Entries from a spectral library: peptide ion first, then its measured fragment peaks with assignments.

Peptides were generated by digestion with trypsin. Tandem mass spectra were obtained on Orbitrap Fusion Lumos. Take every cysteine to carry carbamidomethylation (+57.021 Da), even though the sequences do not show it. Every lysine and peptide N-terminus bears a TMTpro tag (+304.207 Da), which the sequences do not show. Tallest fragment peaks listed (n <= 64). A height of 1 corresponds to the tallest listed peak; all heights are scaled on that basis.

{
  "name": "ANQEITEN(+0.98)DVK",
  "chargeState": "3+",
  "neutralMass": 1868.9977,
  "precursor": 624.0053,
  "m_z": [203.102, 221.084, 225.043, 226.812, 226.828, 231.097, 239.095, 254.164, 295.103, 299.061, 305.214, 309.680, 313.114, 342.093, 348.257, 355.070, 365.688, 369.122, 374.201, 376.252, 404.284, 443.139, 450.318, 451.320, 461.151, 463.285, 472.756, 481.266, 490.295, 507.323, 509.850, 521.289, 534.318, 550.388, 590.358, 592.325, 601.329, 614.383, 615.886, 618.353, 665.413, 697.377, 719.401, 730.370, 745.243, 746.396, 747.395, 762.435, 780.442, 796.454, 832.485, 843.490, 860.480, 865.422, 871.523, 872.551, 891.475, 909.479, 943.523, 961.527, 1010.532, 1085.625, 1086.630, 1090.644],
  "h": [0.08, 0.25, 0.37, 0.09, 0.18, 0.08, 0.63, 0.12, 0.31, 0.33, 0.12, 0.11, 0.09, 0.06, 0.04, 0.06, 0.09, 0.16, 0.12, 0.25, 0.04, 0.03, 0.04, 0.76, 0.03, 0.03, 0.03, 0.08, 0.25, 0.06, 0.07, 0.02, 0.02, 0.40, 0.04, 0.02, 0.03, 0.04, 0.03, 0.48, 0.14, 0.02, 0.14, 0.08, 0.03, 0.06, 1.00, 0.05, 0.37, 0.05, 0.04, 0.04, 0.17, 0.03, 0.03, 0.03, 0.05, 0.11, 0.03, 0.06, 0.11, 0.13, 0.21, 0.08],
  "label": ["internal TE-CO", "", "", "", "", "internal TE", "", "", "", "", "intact tag", "", "", "", "a1", "", "", "", "", "b1", "", "", "", "y1", "internal TEN(+0.98)D", "", "", "", "b2", "", "", "", "", "y2", "a3", "", "b3-NH3", "", "", "b3", "y3", "", "a4", "b4-NH3", "", "", "b4", "y4-H2O", "y4", "", "a5", "", "b5", "", "", "", "y5-H2O", "y5", "b6-H2O", "b6", "y6", "", "", ""]
}
Match probability: 0.99

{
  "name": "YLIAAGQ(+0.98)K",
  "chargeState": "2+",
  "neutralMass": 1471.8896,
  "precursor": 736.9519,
  "m_z": [226.824, 230.170, 232.176, 233.179, 243.420, 280.388, 291.183, 305.214, 323.224, 357.483, 384.235, 388.287, 440.281, 451.319, 467.272, 468.277, 507.336, 508.343, 519.023, 553.366, 580.361, 581.361, 587.346, 615.346, 637.383, 640.346, 652.815, 670.404, 671.407, 672.368, 691.862, 694.444, 708.419, 731.395, 745.466, 765.481, 779.456, 800.447, 836.518, 837.919, 871.949, 892.538, 930.485, 931.485, 1005.627, 1016.512, 1022.582, 1024.513, 1025.018, 1025.514, 1027.522, 1118.552, 1119.546, 1123.546, 1168.683, 1241.725, 1293.754, 1294.734, 1311.766, 1312.759, 1316.759, 1351.622, 1379.626, 1435.677],
  "h": [0.98, 0.15, 0.27, 0.28, 0.04, 0.04, 0.05, 0.40, 0.50, 0.05, 0.04, 0.10, 0.30, 0.51, 0.06, 1.00, 0.05, 0.19, 0.04, 0.07, 0.14, 0.59, 0.04, 0.18, 0.38, 0.19, 0.05, 0.04, 0.22, 0.09, 0.05, 0.63, 0.38, 0.07, 0.08, 0.41, 0.48, 0.06, 0.31, 0.05, 0.11, 0.28, 0.05, 0.12, 0.23, 0.06, 0.09, 0.15, 0.29, 0.52, 0.20, 0.07, 0.08, 0.08, 0.06, 0.05, 0.05, 0.05, 0.43, 0.84, 0.21, 0.05, 0.08, 0.05],
  "label": ["", "", "", "", "", "", "", "intact tag", "", "", "", "", "a1", "y1", "", "b1", "", "", "", "a2", "y2", "b2", "", "", "y3", "", "", "", "", "", "", "b3", "y4", "", "", "b4", "y5", "", "b5", "", "", "y6", "", "", "y7", "", "b7", "", "", "", "", "", "", "", "", "", "", "", "", "", "", "", "", ""]
}
Match probability: 0.99